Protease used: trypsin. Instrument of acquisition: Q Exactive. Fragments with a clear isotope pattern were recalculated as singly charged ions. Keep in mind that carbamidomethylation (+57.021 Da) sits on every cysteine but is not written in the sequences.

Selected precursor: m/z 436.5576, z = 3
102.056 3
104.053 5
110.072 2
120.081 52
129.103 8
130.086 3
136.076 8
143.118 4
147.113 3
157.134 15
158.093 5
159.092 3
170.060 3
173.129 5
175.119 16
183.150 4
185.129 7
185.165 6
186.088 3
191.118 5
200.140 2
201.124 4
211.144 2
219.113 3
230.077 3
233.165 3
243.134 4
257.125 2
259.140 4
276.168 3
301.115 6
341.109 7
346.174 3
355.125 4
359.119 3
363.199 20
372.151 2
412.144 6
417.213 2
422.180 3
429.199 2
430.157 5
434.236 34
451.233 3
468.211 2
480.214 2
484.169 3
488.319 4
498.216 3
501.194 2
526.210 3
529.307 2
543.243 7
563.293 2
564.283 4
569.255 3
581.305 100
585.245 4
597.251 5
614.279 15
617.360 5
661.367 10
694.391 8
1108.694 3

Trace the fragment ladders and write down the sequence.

Given a precursor m/z of 436.5576 and a charge of 3+, the neutral mass equals 1306.651 Da.

From a start of water plus a proton (19.018), the y ions read from the C-terminal end:
y1 175.119: +156.101 = R
y2 276.168: +101.049 = T
y3 363.199: +87.031 = S
y4 434.236: +71.037 = A
y5 581.305: +147.069 = F
y6 694.391: +113.086 = L/I
Difference between MH+ and the last y ion: 613.27 = a gap that this step does not resolve

b ions read from the N-terminal end; the starting point is a proton (1.007):
b2 185.129: +184.122 = a gap that could be A + L/I
b4 429.199: +244.070 = a gap that could be D + E, or M(+15.99) + P
b5 543.243: +114.044 = N
b6 614.279: +71.036 = A

Combined: <gap 184.122><gap 244.070>NALFASTR. These steps give only the mass of each gap. Each L may be isoleucine.

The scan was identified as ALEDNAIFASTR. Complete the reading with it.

AL accounts for the 184.122 gap (calc. 184.121).
ED accounts for the 244.070 gap (calc. 244.070).
Total: 1306.652 Da calculated, 1306.651 Da from the precursor.

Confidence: confident, 99%
Fragment matches:
m/z 175.12: y1
m/z 276.17: y2
m/z 363.20: y3
m/z 434.24: y4
m/z 581.31: y5
m/z 694.39: y6
m/z 185.13: b2
m/z 429.20: b4
m/z 543.24: b5
m/z 614.28: b6
m/z 158.09: y1-NH3
m/z 259.14: y2-NH3
m/z 346.17: y3-NH3
m/z 417.21: y4-NH3
m/z 563.29: y5-H2O
m/z 564.28: y5-NH3
m/z 526.21: b5-NH3
m/z 597.25: b6-NH3
m/z 157.13: a2
m/z 186.09: int NA
m/z 191.12: int FA-CO
m/z 219.11: int FA
m/z 230.08: int DN
m/z 243.13: int LE
m/z 301.12: int DNA
m/z 341.11: int EDN-H2O
m/z 359.12: int EDN
m/z 430.16: int EDNA
m/z 102.06: imm E
m/z 120.08: imm F